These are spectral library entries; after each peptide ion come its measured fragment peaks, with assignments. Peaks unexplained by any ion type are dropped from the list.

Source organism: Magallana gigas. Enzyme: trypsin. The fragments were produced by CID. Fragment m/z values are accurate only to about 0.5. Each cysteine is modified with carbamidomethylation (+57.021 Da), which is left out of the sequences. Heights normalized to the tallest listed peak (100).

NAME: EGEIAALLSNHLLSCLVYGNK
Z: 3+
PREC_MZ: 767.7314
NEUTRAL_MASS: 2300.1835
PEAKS
901.80 | 100 <y16^2+> / 937.31 | 98 <y17^2+> /
809.73 | 74 <y14^2+> / 866.25 | 69 <y15^2+> /
753.19 | 63 <y13^2+> / 911.29 | 48 <b17^2+> /
940.47 | 43 <y8> / 992.84 | 31 <b18^2+> /
553.33 | 30 <b6-H2O> / 482.31 | 28 <b5-H2O> /
681.63 | 25 <b13^2+> / 481.38 | 23 <y4> /
666.36 | 22 <b7-H2O> / 709.71 | 22 <y12^2+> /
941.55 | 21 <y8 13C> / 993.58 | 20 <y18^2+> /
672.54 | 17 <b13-H2O^2+> / 861.82 | 13 <b16^2+> /
624.84 | 13 <b12^2+> / 853.53 | 13 <y7>
Match confidence: 99%

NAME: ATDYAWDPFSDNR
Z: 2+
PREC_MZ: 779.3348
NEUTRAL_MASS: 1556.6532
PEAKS
850.40 | 100 <y7> / 735.44 | 81 <y6> /
1036.44 | 73 <y8> / 823.37 | 42 <b7> /
708.34 | 40 <b6> / 1037.45 | 35 <y8 13C> /
851.46 | 29 <y7 13C> / 522.26 | 28 <b5> /
1107.51 | 27 <y9> / 736.42 | 23 <y6 13C> /
690.33 | 16 <b6-H2O> / 824.42 | 14 <b7 13C> /
504.29 | 11 <b5-H2O> / 1108.54 | 11 <y9 13C> /
636.02 | 10 <y10^2+> / 709.48 | 9 <b6 13C> /
491.28 | 8 <y4>
Match confidence: 99%